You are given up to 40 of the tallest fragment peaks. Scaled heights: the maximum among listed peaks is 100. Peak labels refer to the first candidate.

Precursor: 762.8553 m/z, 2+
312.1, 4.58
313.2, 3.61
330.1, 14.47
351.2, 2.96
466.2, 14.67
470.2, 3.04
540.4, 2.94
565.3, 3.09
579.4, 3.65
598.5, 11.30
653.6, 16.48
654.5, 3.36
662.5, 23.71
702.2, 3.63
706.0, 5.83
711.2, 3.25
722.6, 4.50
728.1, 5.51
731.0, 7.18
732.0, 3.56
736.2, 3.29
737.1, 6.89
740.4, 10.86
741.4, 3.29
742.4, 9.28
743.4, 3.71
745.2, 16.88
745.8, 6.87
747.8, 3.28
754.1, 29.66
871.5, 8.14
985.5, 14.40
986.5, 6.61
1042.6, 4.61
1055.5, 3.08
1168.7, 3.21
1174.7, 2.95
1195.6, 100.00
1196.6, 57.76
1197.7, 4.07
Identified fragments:
312.1	b3-H2O
330.1	b3
351.2	y3
466.2	y4
540.4	b5
579.4	y5
598.5	y10²⁺
653.6	y11-H2O²⁺
662.5	y11²⁺
706.0	y12²⁺
742.4	y6
743.4	y6 M+1
754.1	parent-H2O²⁺
871.5	y7
985.5	y8
986.5	y8 M+1
1042.6	b9-NH3
1174.7	b10
1195.6	y10
1196.6	y10 M+1
Matches:
1) NSQPLNEYIDGM[Oxidation]K (prob. 0.99)
Molecular formula: C64H101N17O24S | Monoisotopic mass: 1523.6926 Da | Precursor mass error: +2.3 ppm | Matched intensity: 77% | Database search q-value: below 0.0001 | Neutral mass: 1523.696 Da | Residues the ladder does not order: P4-L5, G11-K13

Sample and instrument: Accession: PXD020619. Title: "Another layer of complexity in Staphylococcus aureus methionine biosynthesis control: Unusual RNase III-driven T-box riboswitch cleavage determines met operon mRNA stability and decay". The sample is from Staphylococcus aureus subsp. aureus str. Newman. Sample conditions: strain: Newman; material: cells; medium: chemically defined medium without methionine; treatment: methionine addition after methionine deprivation; dose: 10 mM methionine; time: 240 min after methionine addition; method: Orbitrap Elite, label-free. For digestion, trypsin was used. Fragmentation mode: CID. MS2 resolution: low (0.5 m/z tolerance).